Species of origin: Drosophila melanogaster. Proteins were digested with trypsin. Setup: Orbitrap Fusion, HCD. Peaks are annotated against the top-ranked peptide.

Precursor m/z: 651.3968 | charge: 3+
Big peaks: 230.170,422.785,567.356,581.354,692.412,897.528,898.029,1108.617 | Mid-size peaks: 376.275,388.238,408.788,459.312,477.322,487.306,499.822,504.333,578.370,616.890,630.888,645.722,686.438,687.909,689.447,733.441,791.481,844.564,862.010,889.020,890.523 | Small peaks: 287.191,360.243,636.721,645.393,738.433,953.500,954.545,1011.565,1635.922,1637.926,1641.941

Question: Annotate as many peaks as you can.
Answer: tag ion at 230.170, b1 at 287.191, a2 at 360.243, y1 at 376.275, b2 at 388.238, b4^2 at 422.785, a3 at 459.312, y2 at 477.322, b3 at 487.306, b6^2 at 499.822, y3 at 578.370, b7^2 at 581.354, b8^2 at 630.888, prec-H2O^3 at 645.393, prec-NH3^3 at 645.722, b9^2 at 687.909, y4 at 692.412, y9^2 at 733.441, b10^2 at 738.433, y5 at 791.481, b4 at 844.564, y6 at 954.545, y7 at 1011.565, y8 at 1108.617

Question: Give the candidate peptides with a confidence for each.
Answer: [TMT6plex]-GTVK[TMT6plex]PGYVNTTK[TMT6plex]
P(correct): 99%

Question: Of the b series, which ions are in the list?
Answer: b1, b2, b3, b4, b6, b7, b8, b9 and b10.